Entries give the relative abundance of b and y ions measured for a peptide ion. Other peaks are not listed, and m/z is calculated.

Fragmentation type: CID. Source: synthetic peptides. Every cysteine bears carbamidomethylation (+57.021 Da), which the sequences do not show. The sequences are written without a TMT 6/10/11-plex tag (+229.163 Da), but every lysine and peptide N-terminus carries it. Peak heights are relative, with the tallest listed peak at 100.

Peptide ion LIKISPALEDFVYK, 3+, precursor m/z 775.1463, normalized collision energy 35
343.254 ; intensité 17 "b1"
376.276 ; intensité 36 "y1"
393.242 ; intensité 7 "y4 2+"
407.302 ; intensité 27 "b3 2+"
450.755 ; intensité 1 "y5 2+"
456.338 ; intensité 15 "b2"
463.844 ; intensité 31 "b4 2+"
507.360 ; intensité 69 "b5 2+"
515.276 ; intensité 2 "y6 2+"
539.339 ; intensité 90 "y2"
555.886 ; intensité 5 "b6 2+"
571.818 ; intensité 3 "y7 2+"
591.405 ; intensité 48 "b7 2+"
607.337 ; intensité 1 "y8 2+"
638.407 ; intensité 43 "y3"
647.947 ; intensité 72 "b8 2+"
655.863 ; intensité 8 "y9 2+"
699.379 ; intensité 7 "y10 2+"
712.468 ; intensité 66 "b9 2+"
755.921 ; intensité 12 "y11 2+"
769.982 ; intensité 6 "b10 2+"
785.476 ; intensité 53 "y4"
813.596 ; intensité 8 "b3"
843.516 ; intensité 100 "b11 2+"
893.050 ; intensité 54 "b12 2+"
900.503 ; intensité 37 "y5"
926.680 ; intensité 12 "b4"
934.550 ; intensité 7 "y12 2+"
974.582 ; intensité 23 "b13 2+"
991.092 ; intensité 23 "y13 2+"
1013.712 ; intensité 22 "b5"
1029.545 ; intensité 28 "y6"
1142.630 ; intensité 11 "y7"
1181.802 ; intensité 4 "b7"
1213.667 ; intensité 2 "y8"
1294.886 ; intensité 3 "b8"
1310.719 ; intensité 25 "y9"
1397.751 ; intensité 9 "y10"
1423.929 ; intensité 2 "b9"
1510.835 ; intensité 2 "y11"
1538.956 ; intensité 2 "b10"
1785.093 ; intensité 1 "b12"

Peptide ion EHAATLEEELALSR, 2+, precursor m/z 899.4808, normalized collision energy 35
262.151 ; intensité 2 "y2"
359.213 ; intensité 62 "b1"
375.235 ; intensité 9 "y3"
446.272 ; intensité 9 "y4"
473.746 ; intensité 7 "y8 2+"
491.264 ; intensité 14 "b7 2+"
496.272 ; intensité 61 "b2"
530.288 ; intensité 1 "y9 2+"
555.785 ; intensité 23 "b8 2+"
559.356 ; intensité 42 "y5"
567.309 ; intensité 60 "b3"
620.306 ; intensité 100 "b9 2+"
638.346 ; intensité 47 "b4"
651.849 ; intensité 1 "y12 2+"
676.848 ; intensité 44 "b10 2+"
688.399 ; intensité 39 "y6"
712.367 ; intensité 25 "b11 2+"
720.378 ; intensité 22 "y13 2+"
739.394 ; intensité 28 "b5"
768.909 ; intensité 1 "b12 2+"
812.425 ; intensité 6 "b13 2+"
817.441 ; intensité 52 "y7"
852.478 ; intensité 35 "b6"
946.484 ; intensité 37 "y8"
981.520 ; intensité 46 "b7"
1059.568 ; intensité 39 "y9"
1110.563 ; intensité 29 "b8"
1160.616 ; intensité 65 "y10"
1231.653 ; intensité 70 "y11"
1239.605 ; intensité 32 "b9"
1302.690 ; intensité 65 "y12"
1352.690 ; intensité 14 "b10"
1423.727 ; intensité 16 "b11"
1439.749 ; intensité 65 "y13"
1536.811 ; intensité 6 "b12"
1623.843 ; intensité 8 "b13"

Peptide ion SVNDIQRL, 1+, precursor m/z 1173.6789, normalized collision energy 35
416.262 ; intensité 23 "y3"
529.346 ; intensité 100 "y4"
530.314 ; intensité 14 "b3"
644.373 ; intensité 16 "y5"
645.341 ; intensité 81 "b4"
758.416 ; intensité 36 "y6"
857.484 ; intensité 7 "y7"
886.483 ; intensité 38 "b6"
1042.584 ; intensité 74 "b7"

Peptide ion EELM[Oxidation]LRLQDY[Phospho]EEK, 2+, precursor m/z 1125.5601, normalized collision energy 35
359.213 ; intensité 3 "b1"
376.276 ; intensité 12 "y1"
488.255 ; intensité 7 "b2"
505.318 ; intensité 10 "y2"
601.339 ; intensité 5 "b3"
634.361 ; intensité 2 "y3"
687.368 ; intensité 1 "b9 2+"
748.375 ; intensité 4 "b4"
751.876 ; intensité 3 "y9 2+"
825.394 ; intensité 1 "y10 2+"
861.459 ; intensité 2 "b5"
873.405 ; intensité 2 "b11 2+"
877.391 ; intensité 100 "y4"
881.936 ; intensité 4 "y11 2+"
937.926 ; intensité 15 "b12 2+"
946.457 ; intensité 9 "y12 2+"
992.418 ; intensité 8 "y5"
1017.560 ; intensité 8 "b6"
1233.560 ; intensité 11 "y7"
1258.703 ; intensité 7 "b8"
1373.730 ; intensité 76 "b9"
1389.661 ; intensité 3 "y8"
1502.745 ; intensité 5 "y9"
1649.781 ; intensité 2 "y10"
1745.802 ; intensité 3 "b11"
1762.865 ; intensité 2 "y11"
1874.844 ; intensité 5 "b12"
1891.907 ; intensité 1 "y12"

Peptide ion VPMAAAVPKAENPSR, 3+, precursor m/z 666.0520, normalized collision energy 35
301.648 ; intensité 16 "y5 2+"
329.239 ; intensité 35 "b1"
359.204 ; intensité 3 "y3"
473.247 ; intensité 14 "y4"
515.796 ; intensité 1 "y7 2+"
557.332 ; intensité 4 "b3"
564.322 ; intensité 29 "y8 2+"
602.289 ; intensité 3 "y5"
613.856 ; intensité 12 "y9 2+"
628.369 ; intensité 8 "b4"
649.375 ; intensité 10 "y10 2+"
673.326 ; intensité 3 "y6"
684.893 ; intensité 5 "y11 2+"
697.933 ; intensité 4 "b10 2+"
699.406 ; intensité 7 "b5"
720.412 ; intensité 8 "y12 2+"
762.455 ; intensité 22 "b11 2+"
770.443 ; intensité 16 "b6"
785.932 ; intensité 4 "y13 2+"
819.476 ; intensité 8 "b12 2+"
834.459 ; intensité 100 "y14 2+"
869.512 ; intensité 11 "b7"
911.518 ; intensité 11 "b14 2+"
1127.637 ; intensité 22 "y8"
1226.705 ; intensité 2 "y9"

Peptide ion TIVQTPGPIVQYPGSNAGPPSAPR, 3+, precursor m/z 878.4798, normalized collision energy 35
272.172 ; intensité 4 "y2"
331.218 ; intensité 2 "b1"
343.209 ; intensité 10 "y3"
376.706 ; intensité 27 "y8 2+"
430.241 ; intensité 2 "y4"
433.728 ; intensité 2 "y9 2+"
444.302 ; intensité 8 "b2"
477.244 ; intensité 4 "y10 2+"
505.754 ; intensité 14 "y11 2+"
527.294 ; intensité 4 "y5"
543.370 ; intensité 12 "b3"
554.281 ; intensité 45 "y12 2+"
624.346 ; intensité 45 "y6"
635.812 ; intensité 37 "y13 2+"
671.429 ; intensité 16 "b4"
681.368 ; intensité 33 "y7"
699.842 ; intensité 8 "y14 2+"
749.376 ; intensité 12 "y15 2+"
752.405 ; intensité 20 "y8"
772.477 ; intensité 75 "b5"
805.918 ; intensité 8 "y16 2+"
854.444 ; intensité 12 "y17 2+"
866.448 ; intensité 18 "y9"
869.529 ; intensité 14 "b6"
926.551 ; intensité 12 "b7"
931.481 ; intensité 37 "y19 2+"
953.480 ; intensité 10 "y10"
982.005 ; intensité 6 "y20 2+"
1010.501 ; intensité 6 "y11"
1023.604 ; intensité 4 "b8"
1046.035 ; intensité 8 "y21 2+"
1095.569 ; intensité 10 "y22 2+"
1107.554 ; intensité 100 "y12"
1136.688 ; intensité 16 "b9"
1235.756 ; intensité 14 "b10"
1270.617 ; intensité 16 "y13"
1363.815 ; intensité 16 "b11"
1398.676 ; intensité 8 "y14"
1526.878 ; intensité 24 "b12"